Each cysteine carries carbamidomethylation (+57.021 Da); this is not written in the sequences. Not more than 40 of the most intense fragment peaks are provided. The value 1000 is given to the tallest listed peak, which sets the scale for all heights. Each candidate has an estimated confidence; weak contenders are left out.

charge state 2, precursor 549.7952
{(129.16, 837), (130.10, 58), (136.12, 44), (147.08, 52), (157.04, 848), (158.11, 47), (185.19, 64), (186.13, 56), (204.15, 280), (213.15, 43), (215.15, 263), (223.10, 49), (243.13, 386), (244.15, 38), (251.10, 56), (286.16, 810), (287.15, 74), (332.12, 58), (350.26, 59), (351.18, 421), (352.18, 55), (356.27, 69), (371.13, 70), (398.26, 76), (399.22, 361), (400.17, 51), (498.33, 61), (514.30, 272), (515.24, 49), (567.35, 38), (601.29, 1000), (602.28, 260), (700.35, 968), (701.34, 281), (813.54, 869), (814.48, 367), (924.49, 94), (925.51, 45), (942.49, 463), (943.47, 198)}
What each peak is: 601.29 (y5); 700.35 (y6); 813.54 (y7); 157.04 (b1); 129.16 (a1); 286.16 (b2); 942.49 (y8); 351.18 (y3); 814.48 (y7 iso1); 399.22 (b3); 701.34 (y6 iso1); 204.15 (y2); 514.30 (y4); 602.28 (y5 iso1); 943.47 (y8 iso1); 924.49 (y8-H2O or a8); 398.26 (y7-H2O(2+)); 371.13 (a3); 498.33 (b4); 352.18 (y3 iso1); 147.08 (y1); 400.17 (b3 iso1); 515.24 (y4 iso1); 136.12 (Imm-Y); 567.35 (b5-H2O)
Match: (carb)-LELVSYFGK, probability 0.90
PTMs: carbamylation on the N-terminus
Molecular formula: C52H79N11O15
Calculated mass: 1097.5757 Da
Backbone bonds with an ion: 8 of 8
From protein: 2',3'-cyclic-nucleotide 3'-phosphodiesterase (Cnp, P16330)
Organism: Mus musculus

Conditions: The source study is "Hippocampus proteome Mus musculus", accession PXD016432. Organism of origin: Mus musculus. Digestion: trypsin. Fragmentation by HCD; spectra measured on Orbitrap Fusion ETD. Low-resolution MS/MS; allow 0.5 m/z on fragment masses.